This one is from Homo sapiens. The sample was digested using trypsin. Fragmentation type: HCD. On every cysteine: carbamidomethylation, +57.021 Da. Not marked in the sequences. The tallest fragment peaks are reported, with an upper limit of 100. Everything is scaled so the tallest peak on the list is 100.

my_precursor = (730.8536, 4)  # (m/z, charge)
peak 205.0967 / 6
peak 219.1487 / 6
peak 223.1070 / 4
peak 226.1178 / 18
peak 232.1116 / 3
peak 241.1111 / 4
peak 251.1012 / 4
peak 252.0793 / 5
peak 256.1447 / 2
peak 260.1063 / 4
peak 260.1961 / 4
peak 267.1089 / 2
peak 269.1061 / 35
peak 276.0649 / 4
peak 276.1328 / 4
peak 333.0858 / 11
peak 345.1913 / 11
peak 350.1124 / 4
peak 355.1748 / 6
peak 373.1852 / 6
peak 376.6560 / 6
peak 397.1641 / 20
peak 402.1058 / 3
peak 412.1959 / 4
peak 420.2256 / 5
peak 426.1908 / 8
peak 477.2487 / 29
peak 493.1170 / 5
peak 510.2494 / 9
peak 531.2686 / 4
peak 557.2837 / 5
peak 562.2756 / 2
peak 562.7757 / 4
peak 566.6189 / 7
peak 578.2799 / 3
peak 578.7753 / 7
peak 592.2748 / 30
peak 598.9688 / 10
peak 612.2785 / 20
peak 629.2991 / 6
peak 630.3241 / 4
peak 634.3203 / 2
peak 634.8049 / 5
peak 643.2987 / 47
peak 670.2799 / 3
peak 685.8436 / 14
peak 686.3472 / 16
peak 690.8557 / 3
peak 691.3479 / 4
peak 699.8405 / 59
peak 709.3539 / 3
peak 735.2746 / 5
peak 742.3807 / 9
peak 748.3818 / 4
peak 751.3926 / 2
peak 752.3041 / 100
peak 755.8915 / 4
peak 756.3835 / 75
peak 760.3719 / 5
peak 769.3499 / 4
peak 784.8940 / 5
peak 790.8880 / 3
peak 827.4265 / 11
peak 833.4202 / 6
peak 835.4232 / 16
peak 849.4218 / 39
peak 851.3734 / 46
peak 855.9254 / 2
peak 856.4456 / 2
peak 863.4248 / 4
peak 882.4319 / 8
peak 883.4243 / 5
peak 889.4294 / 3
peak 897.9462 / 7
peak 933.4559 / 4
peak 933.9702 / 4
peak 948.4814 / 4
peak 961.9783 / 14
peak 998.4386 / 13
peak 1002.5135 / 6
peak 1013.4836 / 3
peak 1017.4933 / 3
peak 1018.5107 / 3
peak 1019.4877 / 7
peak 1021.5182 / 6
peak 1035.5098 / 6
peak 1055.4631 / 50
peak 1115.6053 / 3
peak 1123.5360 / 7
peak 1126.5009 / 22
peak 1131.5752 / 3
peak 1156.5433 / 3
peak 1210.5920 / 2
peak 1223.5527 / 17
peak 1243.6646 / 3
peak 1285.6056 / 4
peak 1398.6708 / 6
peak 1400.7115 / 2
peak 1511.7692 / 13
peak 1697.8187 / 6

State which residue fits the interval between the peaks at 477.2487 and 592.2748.
The two peaks differ by 115.0261; this matches aspartate (D), residue mass 115.0269.

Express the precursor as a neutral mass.
First m/z − 1.00728, then × 4: 2919.385 Da.

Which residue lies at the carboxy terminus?
Lysine, i.e. K.

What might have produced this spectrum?
1. MHQICVLHHEIIWPAGFVCDGCLK, probability 0.99

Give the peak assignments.
- 260.20: y_2
- 420.23: y_3
- 477.25: y_4
- 592.27: y_5
- 752.30: y_6
- 376.66: y_6(2+)
- 851.37: y_7
- 426.19: y_7(2+)
- 998.44: y_8
- 1055.46: y_9
- 1126.50: y_10
- 1223.55: y_11
- 612.28: y_11(2+)
- 269.11: b_2
- 397.16: b_3
- 510.25: b_4
- 670.28: b_5
- 769.35: b_6
- 882.43: b_7
- 1019.49: b_8
- 1156.54: b_9
- 578.78: b_9(2+)
- 643.30: b_10(2+)
- 1398.67: b_11
- 699.84: b_11(2+)
- 1511.77: b_12
- 756.38: b_12(2+)
- 849.42: b_13(2+)
- 566.62: b_13(3+)
- 897.95: b_14(2+)
- 598.97: b_14(3+)
- 961.98: b_16(2+)
- 1035.51: b_17(2+)
- 735.27: y_6-NH3
- 889.43: b_14-NH3(2+)
- 241.11: a_2
- 205.10: internal-GF
- 226.12: internal-PAG
- 232.11: internal-CV-CO
- 260.11: internal-CV
- 267.11: internal-HE
- 276.06: internal-CD
- 276.13: internal-AGF
- 333.09: internal-CDG
- 355.17: internal-WPA
- 373.19: internal-PAGF
- 412.20: internal-WPAG
- 493.12: internal-CDGC

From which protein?
Histone acetyltransferase p300 (EP300, Q09472), residues 1254 to 1277.

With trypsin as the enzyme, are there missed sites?
There are none.

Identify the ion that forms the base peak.
m/z 752.3041: y_6, the last 6 residues (CDGCLK), charge 1+.

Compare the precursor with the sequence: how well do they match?
The calculated m/z comes out at 730.8524, for an error of +1.6 ppm.